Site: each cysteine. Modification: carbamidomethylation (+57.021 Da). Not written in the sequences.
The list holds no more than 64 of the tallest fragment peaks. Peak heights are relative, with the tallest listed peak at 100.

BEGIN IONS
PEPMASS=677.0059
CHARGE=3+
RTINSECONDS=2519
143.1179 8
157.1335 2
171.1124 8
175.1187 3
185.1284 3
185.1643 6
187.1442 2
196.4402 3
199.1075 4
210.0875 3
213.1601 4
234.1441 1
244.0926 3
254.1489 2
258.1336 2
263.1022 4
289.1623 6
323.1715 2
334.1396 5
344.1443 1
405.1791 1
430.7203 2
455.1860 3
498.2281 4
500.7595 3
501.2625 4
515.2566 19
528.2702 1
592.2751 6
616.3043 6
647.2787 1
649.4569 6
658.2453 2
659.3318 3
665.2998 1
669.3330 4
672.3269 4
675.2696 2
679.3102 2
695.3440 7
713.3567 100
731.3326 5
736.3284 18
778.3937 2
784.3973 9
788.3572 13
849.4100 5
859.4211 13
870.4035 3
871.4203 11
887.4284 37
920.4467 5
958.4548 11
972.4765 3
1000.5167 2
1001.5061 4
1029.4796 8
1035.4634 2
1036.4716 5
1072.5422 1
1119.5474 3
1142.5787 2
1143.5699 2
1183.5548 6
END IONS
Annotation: 175.1187 y1 +R; 289.1623 y2 +N; 515.2566 y4 +PE; 258.1336 y4 2+; 616.3043 y5 +T; 713.3567 y6 +P; 784.3973 y7 +A; 871.4203 y8 +S; 958.4548 y9 +S; 1029.4796 y10 +A; 1142.5787 y11 +L; 213.1601 b2 +LV; 731.3326 b6; 788.3572 b7 +G; 887.4284 b8 +V; 1000.5167 b9 +L; 498.2281 y4-NH3; 695.3440 y6-H2O; 778.3937 y15-H2O 2+; 870.4035 b8-NH3; 185.1643 a2; 157.1335 internal LA-CO; 185.1284 internal LA; 199.1075 internal PT; 244.0926 internal QD
ID: LVQDQM[Oxidation]GVLASSAPTPENR
Certainty: firm, 99%
Molecular formula: C84H141N25O31S
Precursor mass error: +0.6 ppm
Protein match: RING-type domain-containing protein (SMACR_03886, A0A8S8ZMA0)
Measured neutral mass: 2027.996 Da
Residues the ladder does not order: L1-V2, Q3-M6, P16-E17
Another precursor seems to contribute: AVFDALGSPM[Oxidation]SNK, 2+, precursor 676.83. Ions: 171.1124 b2; 592.2751 y5; 679.3102 y6; 736.3284 y7; 849.4100 y8; 920.4467 y9

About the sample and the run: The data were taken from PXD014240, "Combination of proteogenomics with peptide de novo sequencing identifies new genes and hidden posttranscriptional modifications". Species of origin: Sordaria macrospora. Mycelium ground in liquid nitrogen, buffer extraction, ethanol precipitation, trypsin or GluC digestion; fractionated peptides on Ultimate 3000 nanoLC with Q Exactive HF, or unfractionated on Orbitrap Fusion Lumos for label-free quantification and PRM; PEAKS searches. The protease here was trypsin.